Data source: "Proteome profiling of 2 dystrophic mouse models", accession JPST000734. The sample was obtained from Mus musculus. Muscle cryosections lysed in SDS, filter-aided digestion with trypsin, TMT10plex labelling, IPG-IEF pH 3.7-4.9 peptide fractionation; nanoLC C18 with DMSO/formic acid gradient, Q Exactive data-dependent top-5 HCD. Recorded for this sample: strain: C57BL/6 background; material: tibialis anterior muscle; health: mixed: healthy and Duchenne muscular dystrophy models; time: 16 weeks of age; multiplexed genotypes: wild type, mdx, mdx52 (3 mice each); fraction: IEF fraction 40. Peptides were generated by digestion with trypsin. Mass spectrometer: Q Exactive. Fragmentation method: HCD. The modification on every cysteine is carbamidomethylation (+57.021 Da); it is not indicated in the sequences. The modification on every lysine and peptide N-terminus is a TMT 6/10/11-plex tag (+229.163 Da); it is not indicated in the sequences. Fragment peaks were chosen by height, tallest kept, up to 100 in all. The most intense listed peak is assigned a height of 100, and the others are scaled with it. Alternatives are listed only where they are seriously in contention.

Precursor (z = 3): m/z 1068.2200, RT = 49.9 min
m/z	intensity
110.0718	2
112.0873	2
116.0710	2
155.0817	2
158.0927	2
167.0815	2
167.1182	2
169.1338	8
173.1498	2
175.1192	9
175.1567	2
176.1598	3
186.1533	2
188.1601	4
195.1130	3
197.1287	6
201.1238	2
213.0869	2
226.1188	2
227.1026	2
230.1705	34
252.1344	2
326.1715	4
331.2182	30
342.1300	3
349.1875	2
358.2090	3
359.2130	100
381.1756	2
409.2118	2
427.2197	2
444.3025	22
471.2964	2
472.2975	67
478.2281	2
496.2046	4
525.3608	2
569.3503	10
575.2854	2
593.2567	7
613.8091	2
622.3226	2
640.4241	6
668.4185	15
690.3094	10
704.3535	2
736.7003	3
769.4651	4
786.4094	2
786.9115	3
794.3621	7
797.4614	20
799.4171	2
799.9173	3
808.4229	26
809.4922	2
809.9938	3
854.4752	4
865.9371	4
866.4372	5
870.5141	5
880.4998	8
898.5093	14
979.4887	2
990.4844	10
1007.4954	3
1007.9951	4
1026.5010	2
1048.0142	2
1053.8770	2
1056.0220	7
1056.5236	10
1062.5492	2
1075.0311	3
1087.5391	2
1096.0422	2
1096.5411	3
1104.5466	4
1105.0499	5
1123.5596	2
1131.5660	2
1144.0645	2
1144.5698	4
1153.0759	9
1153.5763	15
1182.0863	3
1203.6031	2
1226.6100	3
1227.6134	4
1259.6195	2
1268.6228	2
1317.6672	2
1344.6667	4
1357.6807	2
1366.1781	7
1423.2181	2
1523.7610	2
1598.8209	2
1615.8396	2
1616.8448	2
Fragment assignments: 112.0873 imm. R-NH3 | 155.0817 internal-PG | 158.0927 y1-NH3 | 167.1182 internal-PP-CO | 169.1338 internal-PV-CO | 175.1192 y1 | 195.1130 internal-PP | 197.1287 internal-PV | 201.1238 internal-SL | 226.1188 internal-PGA | 227.1026 internal-PE | 230.1705 cleaved tag | 252.1344 internal-PPG | 326.1715 internal-PVE | 331.2182 a1 | 342.1300 internal-PED | 349.1875 internal-PPPG | 359.2130 b1 | 381.1756 internal-PGPE | 427.2197 internal-PVET | 444.3025 a2 | 472.2975 b2 | 478.2281 internal-PPGPE | 496.2046 internal-PGPED | 569.3503 b3 | 575.2854 internal-PPPGPE | 593.2567 internal-PPGPED | 613.8091 y11-NH3++ | 622.3226 y11++ | 640.4241 a4 | 668.4185 b4 | 769.4651 a5 | 794.3621 y7 | 797.4614 b5 | 799.4171 y15-H2O++ | 799.9173 y15-NH3++ | 808.4229 y15++ | 865.9371 y16++ | 866.4372 y16++ isotope | 870.5141 a6 | 880.4998 b6-H2O | 898.5093 b6 | 990.4844 y9 | 1007.4954 y19++ | 1007.9951 y19++ isotope | 1056.0220 y20++ | 1056.5236 y20++ isotope | 1062.5492 precursor-NH3+++ | 1096.0422 y21-NH3++ | 1096.5411 y21-NH3++ isotope | 1104.5466 y21++ | 1105.0499 y21++ isotope | 1144.0645 y22-H2O++ | 1144.5698 y22-NH3++ | 1153.0759 y22++ | 1153.5763 y22++ isotope | 1203.6031 y23++ | 1226.6100 y11-NH3 | 1227.6134 y11-NH3 isotope | 1366.1781 y26++ | 1598.8209 y15-NH3 | 1615.8396 y15 | 1616.8448 y15 isotope
Best candidate: ELPVETPPPGPEDSLATPRPVPGACFSR (prob. 99%)
Modifications: only the fixed ones
Error: +1.6 ppm
Intensity explained: 86%
Cleavages seen: 15 of 27
From protein: Protein adenylyltransferase SelO, mitochondrial (Selenoo, Q9DBC0)
Protein positions: 58-85
Taxon: Mus musculus